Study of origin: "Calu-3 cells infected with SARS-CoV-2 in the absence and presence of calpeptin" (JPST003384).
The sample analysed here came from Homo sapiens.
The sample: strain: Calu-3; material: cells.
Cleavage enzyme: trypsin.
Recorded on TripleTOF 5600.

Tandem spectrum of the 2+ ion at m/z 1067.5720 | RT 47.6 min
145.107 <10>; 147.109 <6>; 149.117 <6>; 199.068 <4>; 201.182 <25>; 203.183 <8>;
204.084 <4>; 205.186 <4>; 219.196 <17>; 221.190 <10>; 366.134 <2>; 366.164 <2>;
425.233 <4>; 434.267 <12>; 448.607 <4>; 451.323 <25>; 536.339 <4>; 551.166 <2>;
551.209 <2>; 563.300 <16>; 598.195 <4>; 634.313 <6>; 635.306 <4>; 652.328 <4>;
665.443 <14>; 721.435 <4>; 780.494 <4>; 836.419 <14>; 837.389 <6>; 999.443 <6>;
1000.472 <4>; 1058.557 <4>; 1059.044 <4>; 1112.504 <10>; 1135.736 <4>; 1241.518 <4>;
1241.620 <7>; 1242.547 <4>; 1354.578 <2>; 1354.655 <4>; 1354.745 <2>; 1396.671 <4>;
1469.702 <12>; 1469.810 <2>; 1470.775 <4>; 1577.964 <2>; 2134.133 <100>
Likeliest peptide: (itraq8)-EEASDYLELDTIK(itraq8)
Match confidence: probable, 90%
Modified residues: an iTRAQ 8-plex tag on the N-terminus and an iTRAQ 8-plex tag on K13; Mass error: -0.4 ppm; Intensity explained: 46%; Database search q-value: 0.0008; Organism: Homo sapiens; Residues whose order the peaks leave open: E1-E2, A3-Y6, L7-L9, T11-I12
Peak annotations: 451.323 = y1; 563.300 = b2; 665.443 = y3; 999.443 = b6; 1058.557 = prec-H2O++; 1059.044 = prec-NH3++; 1354.655 = b9; 1469.702 = b10; 2134.133 = prec